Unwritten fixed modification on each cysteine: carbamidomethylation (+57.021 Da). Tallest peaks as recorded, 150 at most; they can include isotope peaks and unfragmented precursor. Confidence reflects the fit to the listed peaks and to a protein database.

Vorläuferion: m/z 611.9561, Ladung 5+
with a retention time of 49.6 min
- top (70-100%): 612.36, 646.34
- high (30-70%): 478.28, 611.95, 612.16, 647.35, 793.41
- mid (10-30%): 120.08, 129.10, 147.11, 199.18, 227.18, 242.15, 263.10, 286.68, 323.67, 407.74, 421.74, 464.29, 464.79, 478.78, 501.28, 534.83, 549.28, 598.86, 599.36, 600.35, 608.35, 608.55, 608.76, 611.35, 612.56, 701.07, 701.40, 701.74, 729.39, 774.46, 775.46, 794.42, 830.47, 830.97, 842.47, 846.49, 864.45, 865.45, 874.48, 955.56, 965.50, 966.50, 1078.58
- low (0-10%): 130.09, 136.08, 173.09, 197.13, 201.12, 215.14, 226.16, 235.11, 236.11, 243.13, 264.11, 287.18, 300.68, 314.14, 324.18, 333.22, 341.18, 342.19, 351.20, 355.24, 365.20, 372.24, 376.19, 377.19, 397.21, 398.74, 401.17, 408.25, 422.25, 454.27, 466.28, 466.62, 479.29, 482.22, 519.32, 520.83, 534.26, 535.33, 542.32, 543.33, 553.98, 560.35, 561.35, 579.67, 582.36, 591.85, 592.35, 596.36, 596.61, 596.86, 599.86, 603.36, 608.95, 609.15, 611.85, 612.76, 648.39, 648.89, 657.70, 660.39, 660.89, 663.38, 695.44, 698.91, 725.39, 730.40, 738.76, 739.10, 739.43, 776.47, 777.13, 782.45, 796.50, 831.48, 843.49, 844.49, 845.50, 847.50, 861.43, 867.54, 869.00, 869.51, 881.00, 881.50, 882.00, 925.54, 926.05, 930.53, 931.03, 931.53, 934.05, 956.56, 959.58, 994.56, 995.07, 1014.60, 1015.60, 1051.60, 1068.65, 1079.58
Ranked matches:
#1 SRKEVELIIQVTPKDIKLTAFPSESVK, very strong
PTMs: none | Elemental formula: C138H235N35O42 | Theoretical neutral mass: 3054.7329 Da | Precursor error: +3.7 ppm | Bonds covered: 19 of 26 | Protein match: Vascular cell adhesion protein 1 (VCAM1, P19320) | Position in protein: 588-614 | Taxon: Homo sapiens | Order not shown by the fragments: S1-K3, P13-D15, P22-E24, S25-V26
Assigned peaks:
| m/z | ion |
|---|---|
| 120.08 | F immonium |
| 129.10 | y1-H2O |
| 130.09 | y1-NH3 |
| 147.11 | y1 |
| 173.09 | TA internal |
| 197.13 | LT-H2O internal |
| 199.18 | LI-CO internal |
| 201.12 | VT internal |
| 215.14 | LT internal |
| 226.16 | PK internal |
| 227.18 | LI internal |
| 242.15 | IQ internal |
| 243.13 | EL internal |
| 300.68 | b5^2 |
| 314.14 | PSE internal |
| 323.67 | y6^2 |
| 324.18 | y6^2+i |
| 333.22 | y3 |
| 341.18 | PKD internal |
| 355.24 | IIQ internal |
| 365.20 | b6^2 |
| 372.24 | b3 |
| 397.21 | y7^2 |
| 401.17 | PSES internal |
| 421.74 | b7^2 |
| 454.27 | PKDI internal |
| 466.28 | b12^3 |
| 466.62 | b12^3+i |
| 478.28 | b8^2 |
| 478.78 | b8^2+i |
| 479.29 | b8^2+2i |
| 501.28 | b4 |
| 534.83 | b9^2 |
| 553.98 | y15^3 |
| 579.67 | b15^3 |
| 582.36 | PKDIK internal |
| 598.86 | b10^2 |
| 599.36 | b10^2+i |
| 599.86 | b10^2+2i |
| 600.35 | b5 |
| 608.35 | parent-H2O^5 |
| 608.55 | parent-NH3^5 |
| 608.76 | parent-NH3^5+i |
| 608.95 | parent-NH3^5+2i |
| 609.15 | parent-NH3^5+3i |
| 611.95 | parent^5 |
| 612.16 | parent^5+i |
| 612.36 | parent^5+2i |
| 612.56 | parent^5+3i |
| 646.34 | y6 |
| 647.35 | y6+i |
| 648.39 | b11^2 |
| 648.89 | b11^2+i |
| 660.39 | y12^2 |
| 660.89 | y12^2+i |
| 663.38 | y18^3 |
| 695.44 | PKDIKL internal |
| 698.91 | b12^2 |
| 701.07 | y19^3 |
| 701.40 | y19^3+i |
| 701.74 | y19^3+2i |
| 729.39 | b6 |
| 730.40 | b6+i |
| 738.76 | y20^3 |
| 739.10 | y20^3+i |
| 739.43 | y20^3+2i |
| 793.41 | y7 |
| 794.42 | y7+i |
| 830.47 | y15^2 |
| 830.97 | y15^2+i |
| 831.48 | y15^2+2i |
| 842.47 | b7 |
| 864.45 | y8 |
| 865.45 | y8+i |
| 869.00 | b15^2 |
| 869.51 | b15^2+i |
| 881.00 | y16^2 |
| 881.50 | y16^2+i |
| 882.00 | y16^2+2i |
| 925.54 | b16^2 |
| 926.05 | b16^2+i |
| 930.53 | y17^2 |
| 931.03 | y17^2+i |
| 931.53 | y17^2+2i |
| 955.56 | b8 |
| 956.56 | b8+i |
| 965.50 | y9 |
| 966.50 | y9+i |
| 994.56 | y18^2 |
| 995.07 | y18^2+i |
| 1068.65 | b9 |
| 1078.58 | y10 |
| 1079.58 | y10+i |

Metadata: Species sampled: Homo sapiens. Proteolysis: trypsin. Peptides were fragmented with HCD.